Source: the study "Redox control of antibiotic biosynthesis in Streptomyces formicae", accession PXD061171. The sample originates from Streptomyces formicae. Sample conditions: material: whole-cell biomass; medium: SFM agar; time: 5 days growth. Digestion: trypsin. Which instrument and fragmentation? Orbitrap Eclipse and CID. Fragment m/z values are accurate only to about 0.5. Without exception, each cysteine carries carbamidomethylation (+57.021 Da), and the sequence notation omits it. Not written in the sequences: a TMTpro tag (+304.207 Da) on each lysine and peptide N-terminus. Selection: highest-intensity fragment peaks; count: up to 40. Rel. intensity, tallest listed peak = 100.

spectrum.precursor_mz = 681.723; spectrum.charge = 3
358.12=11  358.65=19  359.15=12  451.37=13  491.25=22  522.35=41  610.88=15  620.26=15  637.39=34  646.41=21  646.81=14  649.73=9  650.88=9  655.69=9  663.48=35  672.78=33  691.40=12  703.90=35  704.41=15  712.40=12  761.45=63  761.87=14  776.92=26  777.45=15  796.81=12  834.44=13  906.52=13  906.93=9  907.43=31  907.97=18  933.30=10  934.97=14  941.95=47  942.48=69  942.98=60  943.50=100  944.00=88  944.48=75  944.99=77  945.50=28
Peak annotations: 451.37 -> y1, 522.35 -> y2, 637.39 -> y3, 712.40 -> y8++, 776.92 -> y9++, 834.44 -> y10++, 491.25 -> b2, 620.26 -> b3, 691.40 -> b4, 610.88 -> b6++, 646.41 -> b7++, 703.90 -> b8++, 761.45 -> b9++, 796.81 -> b10++
Likeliest peptide: ADEAPKADDAK, 0.99
PTMs: only the fixed ones | Calculated mass: 2042.1466 Da | Neutral mass: 2042.147 Da | Stretches of unproven order: P5-K6